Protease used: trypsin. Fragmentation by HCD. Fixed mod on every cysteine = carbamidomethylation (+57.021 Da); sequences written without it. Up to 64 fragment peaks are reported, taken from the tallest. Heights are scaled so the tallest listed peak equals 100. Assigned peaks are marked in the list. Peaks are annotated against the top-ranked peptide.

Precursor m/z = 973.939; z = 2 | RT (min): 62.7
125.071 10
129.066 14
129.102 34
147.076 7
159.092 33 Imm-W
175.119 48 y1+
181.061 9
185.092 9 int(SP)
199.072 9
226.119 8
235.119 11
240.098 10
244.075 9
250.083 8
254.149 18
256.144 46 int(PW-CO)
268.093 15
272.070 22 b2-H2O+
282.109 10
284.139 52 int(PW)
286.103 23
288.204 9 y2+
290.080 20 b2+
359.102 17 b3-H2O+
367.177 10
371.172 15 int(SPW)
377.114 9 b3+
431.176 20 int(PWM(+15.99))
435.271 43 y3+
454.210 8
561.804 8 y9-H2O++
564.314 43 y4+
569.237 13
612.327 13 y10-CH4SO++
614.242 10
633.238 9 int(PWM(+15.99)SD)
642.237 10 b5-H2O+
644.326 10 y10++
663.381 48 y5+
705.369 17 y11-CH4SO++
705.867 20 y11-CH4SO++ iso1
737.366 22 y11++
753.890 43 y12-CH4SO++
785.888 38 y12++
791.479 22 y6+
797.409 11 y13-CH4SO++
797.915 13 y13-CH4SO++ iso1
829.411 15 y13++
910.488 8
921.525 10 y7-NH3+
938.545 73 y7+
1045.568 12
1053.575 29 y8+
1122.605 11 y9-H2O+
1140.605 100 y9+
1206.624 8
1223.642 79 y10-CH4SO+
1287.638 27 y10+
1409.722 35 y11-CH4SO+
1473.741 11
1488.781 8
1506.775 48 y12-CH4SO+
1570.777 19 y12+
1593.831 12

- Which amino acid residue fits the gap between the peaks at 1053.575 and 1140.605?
  The gap comes to 87.030. The residue that fits is serine (S), residue mass 87.032.

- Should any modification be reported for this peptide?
  Yes, this peptide has oxidation on M6.

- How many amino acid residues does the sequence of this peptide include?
  15 residues.

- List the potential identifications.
  ECSPWM(+15.99)SDFKVEFLR - 99%

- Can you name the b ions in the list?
  b2 and b3.